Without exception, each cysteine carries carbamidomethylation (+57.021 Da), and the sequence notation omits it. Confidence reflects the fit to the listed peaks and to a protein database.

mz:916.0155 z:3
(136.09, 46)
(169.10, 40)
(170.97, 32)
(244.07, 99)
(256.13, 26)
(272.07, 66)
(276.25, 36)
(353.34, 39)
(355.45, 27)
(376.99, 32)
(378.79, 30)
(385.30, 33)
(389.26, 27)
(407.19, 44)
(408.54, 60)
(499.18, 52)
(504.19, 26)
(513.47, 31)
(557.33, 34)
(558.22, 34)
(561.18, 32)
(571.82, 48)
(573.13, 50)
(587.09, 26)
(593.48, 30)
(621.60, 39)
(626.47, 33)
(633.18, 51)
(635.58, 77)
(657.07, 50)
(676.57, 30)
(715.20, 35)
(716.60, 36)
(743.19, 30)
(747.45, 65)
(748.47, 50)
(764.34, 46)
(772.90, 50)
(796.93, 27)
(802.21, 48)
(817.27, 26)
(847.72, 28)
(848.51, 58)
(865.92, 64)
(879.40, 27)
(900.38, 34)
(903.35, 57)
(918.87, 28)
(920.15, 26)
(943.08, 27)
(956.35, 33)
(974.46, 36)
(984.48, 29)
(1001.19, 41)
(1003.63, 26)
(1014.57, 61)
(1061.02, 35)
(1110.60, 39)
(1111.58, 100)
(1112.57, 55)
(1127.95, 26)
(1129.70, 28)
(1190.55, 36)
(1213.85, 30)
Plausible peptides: {"NEYGSGSGNGSGSGSCDTATNDS(+79.97)DLEK": "98%"}
Modified residues: phosphorylation on S23
Calculated mass: 2744.9981 Da
Intensity explained: 21%
Bond coverage: 9 of 26
Protein: Glutathione transferase 3 (GTT3, P39996)
Position in protein: 77-103
Species: Saccharomyces cerevisiae
Measured neutral mass: 2745.025 Da
Peak annotations:
ion	m/z
b2	244.07
y5-H3PO4	573.13
y7-H3PO4	802.21
imm(Y)	136.09
b3	407.19
y8	1001.19
y9-H3PO4	974.46
y2	276.25
y7	900.38
y14++	796.93
y3	389.26
y10++	587.09
y4	504.19

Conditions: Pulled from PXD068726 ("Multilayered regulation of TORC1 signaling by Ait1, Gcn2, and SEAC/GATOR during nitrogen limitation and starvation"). Sampled organism(s): Saccharomyces cerevisiae. Cleavage enzyme: trypsin. Source instrument: Orbitrap Fusion Lumos. Fragment masses are of low resolution, good to about 0.5 m/z.